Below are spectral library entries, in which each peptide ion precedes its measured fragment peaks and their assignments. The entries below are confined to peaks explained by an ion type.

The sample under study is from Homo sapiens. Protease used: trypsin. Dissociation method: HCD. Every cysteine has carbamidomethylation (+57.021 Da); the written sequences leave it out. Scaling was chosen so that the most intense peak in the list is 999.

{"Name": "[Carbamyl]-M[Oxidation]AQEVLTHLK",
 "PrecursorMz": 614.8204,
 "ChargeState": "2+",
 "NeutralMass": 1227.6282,
 "MZ": [86.097,101.072,110.072,129.102,130.086,147.113,163.053,191.048,198.087,200.103,223.155,239.114,251.150,258.109,260.196,262.085,329.148,352.195,373.117,397.256,498.298,502.160,519.180,611.389,710.453,821.480,839.499,950.523,951.529,967.542,1038.590],
 "I": [716,142,261,292,156,236,191,999,59,70,70,188,172,52,248,829,52,271,377,360,277,68,139,362,233,60,277,50,50,62,71],
 "assignment": ["immonium L/I","immonium Q","immonium H","y1-H2O","y1-NH3","y1","a1","b1","b2-CH4SO","int. AQ","int. HL-CO","int. TH","int. HL","int. QE","y2","b2","int. AQE","int. LTH","b3-NH3","y3","y4","b4-NH3","b4","y5","y6","y7-H2O","y7","y8-NH3","y8-NH3 iso1","y8","y9"]}
Match confidence: 99%

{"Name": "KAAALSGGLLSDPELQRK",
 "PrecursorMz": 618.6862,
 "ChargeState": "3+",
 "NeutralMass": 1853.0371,
 "MZ": [129.102,147.113,183.113,200.140,201.123,214.119,227.104,271.177,303.215,315.167,342.212,376.723,385.234,385.730,431.274,443.243,455.300,485.293,486.758,542.336,543.299,544.359,612.687,613.019,656.373,673.403,700.382,741.465,752.438,753.424,756.926,757.423,769.457,770.453,792.444,827.961,828.461,863.480,882.549,885.477,972.511,1067.578,1084.604,1085.594],
 "I": [378,43,36,42,47,32,45,29,37,33,49,29,35,999,58,58,78,18,79,43,81,110,17,113,199,53,95,30,33,29,71,82,428,756,62,143,158,129,87,97,221,28,186,165],
 "assignment": ["y1-H2O","y1","b2-NH3","b2","int. LS","int. AAA","int. PE","b3","y2","int. LSGG","b4","b9-NH3²⁺","b9²⁺","y6²⁺","y3","y7²⁺","b5","b11²⁺","y8²⁺","b6","y9²⁺","y4","prec-H2O³⁺","prec-NH3³⁺","b8","y5","y13²⁺","a9","b9-NH3","y6-NH3","y14²⁺","y14²⁺ iso1","b9","y6","y15²⁺","y16²⁺","y16²⁺ iso1","y17²⁺","b10","y7","y8","b12-NH3","b12","y9"]}
Match confidence: 99%

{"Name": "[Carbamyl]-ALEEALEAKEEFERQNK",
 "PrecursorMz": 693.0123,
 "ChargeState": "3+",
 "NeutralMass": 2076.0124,
 "MZ": [129.102,147.112,157.133,173.092,185.128,200.139,201.086,215.138,228.134,231.097,241.081,243.133,259.092,296.159,312.119,314.170,330.129,357.176,372.173,443.212,486.217,545.314,604.304,630.814,639.824,674.357,695.341,695.837,704.345,760.887,787.894,796.404,821.422,851.919,860.925,916.441,925.446,950.466,981.987,1061.497,1062.484,1079.506,1207.602,1278.640,1390.648,1407.681,1520.777],
 "I": [523,107,787,93,496,294,226,318,715,120,109,531,330,94,171,445,432,361,210,278,108,366,344,116,563,176,151,169,524,642,138,963,427,397,971,541,999,542,394,130,164,847,418,539,108,435,113],
 "assignment": ["y1-H2O","y1","int. AL-CO","int. EA-CO","int. AL","a2","int. EA","int. LE-CO","b2","int. EE-CO","int. EE-H2O","int. LE","int. EE","int. EAL-H2O","int. EEA-H2O","int. EAL","int. EEA","b3","int. LEE","int. LEEA","b4","y4","y9²⁺","y10-H2O²⁺","y10²⁺","y5","y11-H2O²⁺","y11-NH3²⁺","y11²⁺","y12²⁺","y13-NH3²⁺","y13²⁺","y6","y14-H2O²⁺","y14²⁺","y15-H2O²⁺","y15²⁺","y7","y16²⁺","y8-H2O","y8-NH3","y8","y9","y10","y11-NH3","y11","y12"]}
Match confidence: 99%

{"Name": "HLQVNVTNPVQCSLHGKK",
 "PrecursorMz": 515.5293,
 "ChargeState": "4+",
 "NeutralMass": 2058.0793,
 "MZ": [101.072,110.072,129.103,130.087,147.113,169.134,186.124,197.129,214.119,216.098,223.156,251.151,296.664,325.188,332.231,346.198,361.198,379.208,385.210,387.717,388.214,396.722,469.288,470.244,470.740,478.278,511.273,511.523,528.786,577.312,592.321,625.826,634.333,684.858,691.391,774.426,829.436,940.469,957.497,1153.623],
 "I": [103,290,323,124,236,270,58,207,77,128,69,187,207,77,102,106,138,385,184,94,97,100,77,59,121,235,76,61,107,999,666,90,295,152,275,87,132,72,175,57],
 "assignment": ["immonium Q","immonium H","y1-H2O","y1-NH3","y1","int. PV-CO","int. GK","int. PV","int. VN","int. TN","a2","b2","b5²⁺","int. PVQ","y3","b6²⁺","b3-H2O","b3","y10³⁺","b7-H2O²⁺","b7-NH3²⁺","b7²⁺","y4","y8-H2O²⁺","y8-NH3²⁺","b4","prec-NH3⁴⁺","prec-NH3⁴⁺ iso1","y9²⁺","y10²⁺","b5","y11-NH3²⁺","y11²⁺","y12²⁺","b6","b7-H2O","y7","y8-NH3","y8","y10"]}
Match confidence: 99%